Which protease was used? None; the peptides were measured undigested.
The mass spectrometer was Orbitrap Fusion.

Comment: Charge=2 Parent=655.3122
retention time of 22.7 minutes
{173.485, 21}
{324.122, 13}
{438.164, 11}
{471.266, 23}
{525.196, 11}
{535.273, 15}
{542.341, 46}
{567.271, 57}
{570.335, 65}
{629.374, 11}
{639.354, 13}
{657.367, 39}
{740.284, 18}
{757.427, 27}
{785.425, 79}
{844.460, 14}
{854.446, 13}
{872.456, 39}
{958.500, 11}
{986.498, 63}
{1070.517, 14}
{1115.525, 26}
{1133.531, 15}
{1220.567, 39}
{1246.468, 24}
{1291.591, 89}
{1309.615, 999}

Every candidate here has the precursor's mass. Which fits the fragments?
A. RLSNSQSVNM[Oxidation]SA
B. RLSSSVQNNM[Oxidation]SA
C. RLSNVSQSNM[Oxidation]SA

Answer: C (RLSNVSQSNM[Oxidation]SA).

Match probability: 99%
Marked peaks:
y3+	324.122
y4+	438.164
y5+	525.196
y7+	740.284
b4+	471.266
b5+	570.335
b6+	657.367
b7+	785.425
b8+	872.456
b9+	986.498
b10+	1133.531
b10++	567.271
b11+	1220.567
b6-H2O+	639.354
b8-H2O+	854.446
b10-H2O+	1115.525
a5+	542.341
a6+	629.374
a7+	757.427
a8+	844.460
a9+	958.500
p+	1309.615